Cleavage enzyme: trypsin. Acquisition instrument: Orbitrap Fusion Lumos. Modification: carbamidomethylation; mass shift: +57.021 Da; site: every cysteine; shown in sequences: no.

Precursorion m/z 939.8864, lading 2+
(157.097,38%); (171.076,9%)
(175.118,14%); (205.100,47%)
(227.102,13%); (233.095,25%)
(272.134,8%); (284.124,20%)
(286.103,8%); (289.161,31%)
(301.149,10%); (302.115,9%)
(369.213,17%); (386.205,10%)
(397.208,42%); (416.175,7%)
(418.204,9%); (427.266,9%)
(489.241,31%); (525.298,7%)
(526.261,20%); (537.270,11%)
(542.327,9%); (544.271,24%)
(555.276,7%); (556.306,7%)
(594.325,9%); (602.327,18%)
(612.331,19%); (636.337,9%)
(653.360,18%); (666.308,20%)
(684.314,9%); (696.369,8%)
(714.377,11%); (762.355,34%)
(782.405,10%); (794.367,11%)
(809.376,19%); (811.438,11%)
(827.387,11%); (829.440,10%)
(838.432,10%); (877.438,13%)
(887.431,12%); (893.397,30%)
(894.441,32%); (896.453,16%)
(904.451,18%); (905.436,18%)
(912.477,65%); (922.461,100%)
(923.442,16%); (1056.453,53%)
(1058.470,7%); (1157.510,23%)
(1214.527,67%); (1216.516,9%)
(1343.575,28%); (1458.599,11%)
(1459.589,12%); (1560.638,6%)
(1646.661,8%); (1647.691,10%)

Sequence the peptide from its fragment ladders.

The precursor is at m/z 939.8864, its charge is 2+, and its neutral mass is 1877.758 Da.

From the C-terminus, the y series, with water plus one proton (19.018) as its origin:
y1 175.118: +156.100 = R
y2 289.161: +114.043 = N
y3 418.204: +129.043 = E
y4 489.241: +71.037 = A
y5 602.327: +113.086 = L/I
y6 762.355: +160.028 = C(+57.02)
y7 893.397: +131.042 = M
y8 1056.453: +163.056 = Y
y9 1157.510: +101.057 = T
y10 1214.527: +57.017 = G
y11 1343.575: +129.048 = E
y12 1458.599: +115.024 = D
y14 1646.661: +188.062 = a gap (could be G + M, or S + T, in either order)
Going from the last y ion to the whole peptide (MH+): 232.10 = a gap (could be M + T, in either order)

Putting the steps together: <232.10><188.062>DEGTYMCLAENR. This is not a full sequence. Each L may be isoleucine.

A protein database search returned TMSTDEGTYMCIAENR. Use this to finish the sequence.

TM accounts for the 232.10 gap (calc. 232.088).
ST accounts for the 188.062 gap (calc. 188.080).
The peptide's calculated mass is 1877.759 Da.

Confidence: high, 99%
Fragment matches: 175.12 is y1, 205.10 is a2, 233.10 is b2, 272.13 is y2-NH3, 289.16 is y2, 302.12 is b3-H2O, 418.20 is y3, 489.24 is y4, 602.33 is y5, 762.36 is y6, 893.40 is y7, 1056.45 is y8, 1157.51 is y9, 1214.53 is y10, 1343.58 is y11, 1458.60 is y12, 1646.66 is y14